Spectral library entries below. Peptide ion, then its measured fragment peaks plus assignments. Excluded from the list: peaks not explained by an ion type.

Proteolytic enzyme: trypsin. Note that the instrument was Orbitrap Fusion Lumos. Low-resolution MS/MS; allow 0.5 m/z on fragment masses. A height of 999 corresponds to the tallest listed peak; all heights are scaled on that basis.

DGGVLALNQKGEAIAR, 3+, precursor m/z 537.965
<peaks>
peak 173.2 74 (b2)
peak 230.2 297 (b3)
peak 246.3 43 (y2)
peak 301.2 168 (a4)
peak 329.2 146 (b4)
peak 430.3 68 (y4)
peak 494.1 288 (y9++)
peak 550.6 450 (y10++)
peak 559.5 64 (y5)
peak 586.1 999 (y11++)
peak 616.4 353 (y6)
peak 642.4 985 (y12++)
peak 692.1 218 (y13++)
peak 720.7 270 (y14++)
peak 744.5 248 (y7)
peak 854.5 53 (y8-H2O)
peak 872.5 154 (y8)
peak 969.6 73 (y9-NH3)
peak 986.6 175 (y9)
peak 1099.7 64 (y10)
</peaks>
Estimated confidence: almost certain

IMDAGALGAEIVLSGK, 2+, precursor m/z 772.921
<peaks>
peak 204.1 51 (y2)
peak 217.2 245 (a2)
peak 245.2 116 (b2)
peak 291.3 135 (y3)
peak 342.1 43 (b3-H2O)
peak 360.2 242 (b3)
peak 386.3 46 (y4-H2O)
peak 404.3 219 (y4)
peak 428.3 175 (y9-H2O++)
peak 470.3 91 (b5-H2O)
peak 503.4 219 (y5)
peak 531.3 73 (a6)
peak 541.3 49 (b6-H2O)
peak 559.3 174 (b6)
peak 616.4 120 (y6)
peak 711.5 77 (b8-H2O)
peak 745.5 143 (y7)
peak 798.5 88 (y8-H2O)
peak 816.4 159 (y8)
peak 855.6 42 (y9-H2O)
peak 873.5 999 (y9)
peak 986.6 610 (y10)
peak 1057.7 185 (y11)
peak 1114.7 491 (y12)
peak 1185.7 301 (y13)
peak 1282.7 51 (y14-H2O)
peak 1300.7 677 (y14)
peak 1432.0 104 (y15)
</peaks>
Estimated confidence: almost certain

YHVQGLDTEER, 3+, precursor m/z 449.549
<peaks>
peak 175.1 200 (y1)
peak 293.5 149 (b5++)
peak 301.2 273 (b2)
peak 304.2 259 (y2)
peak 400.3 235 (b3)
peak 433.2 371 (y3)
peak 534.3 421 (y4)
peak 585.3 846 (b5)
peak 586.4 277 (b5 M+1)
peak 649.3 999 (y5)
peak 698.4 221 (b6)
peak 813.4 188 (b7)
</peaks>
Estimated confidence: almost certain

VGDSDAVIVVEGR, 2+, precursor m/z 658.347
<peaks>
peak 361.3 97 (y3)
peak 456.2 124 (b5-H2O)
peak 460.3 205 (y4)
peak 474.3 79 (b5)
peak 527.3 115 (b6-H2O)
peak 545.3 240 (b6)
peak 559.4 399 (y5)
peak 644.3 148 (b7)
peak 649.6 123 (prec-H2O++)
peak 672.5 999 (y6)
peak 771.5 543 (y7)
peak 842.5 433 (y8)
peak 856.6 131 (b9)
peak 957.6 388 (y9)
peak 1044.6 306 (y10)
peak 1159.7 204 (y11)
peak 1216.7 434 (y12)
</peaks>
Estimated confidence: almost certain